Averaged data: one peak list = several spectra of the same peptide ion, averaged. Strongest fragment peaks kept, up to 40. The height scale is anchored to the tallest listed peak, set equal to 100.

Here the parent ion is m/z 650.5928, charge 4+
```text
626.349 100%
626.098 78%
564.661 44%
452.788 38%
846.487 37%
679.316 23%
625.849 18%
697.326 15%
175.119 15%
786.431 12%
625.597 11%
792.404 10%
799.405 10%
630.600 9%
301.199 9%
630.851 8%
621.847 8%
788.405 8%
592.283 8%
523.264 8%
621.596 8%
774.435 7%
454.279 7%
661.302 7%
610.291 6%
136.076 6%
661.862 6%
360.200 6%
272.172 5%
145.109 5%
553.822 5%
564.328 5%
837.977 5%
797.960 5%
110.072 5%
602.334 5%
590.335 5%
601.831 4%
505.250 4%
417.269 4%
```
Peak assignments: 626.349 -> prec-H3PO4^4+ 13C; 626.098 -> prec-H3PO4^4+; 452.788 -> y7^2+; 846.487 -> y13-H3PO4^2+; 679.316 -> b6-H2O; 697.326 -> b6; 175.119 -> y1; 792.404 -> b7-H2O; 799.405 -> b13-H3PO4^2+; 592.283 -> b5-H2O; 523.264 -> b4; 610.291 -> b5; 136.076 -> imm(Y); 661.862 -> y11-H3PO4^2+; 360.200 -> b3; 145.109 -> intact tag; 553.822 -> y9^2+; 797.960 -> y12-H3PO4^2+; 590.335 -> b9^2+; 505.250 -> b4-H2O; 417.269 -> y6^2+
Sequence: (+144.10)-GASYSSIPK(+144.10)FS(+79.97)SDASK(+144.10)VVTR [0.70]; or (+144.10)-GASYSSIPK(+144.10)FSS(+79.97)DASK(+144.10)VVTR [0.25]
Positional isomers that this scan does not fully resolve.
From protein: Filamin-C (Flnc, Q8VHX6) | Taxon: Mus musculus

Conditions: The material is from Mus musculus. Ions fragmented via HCD.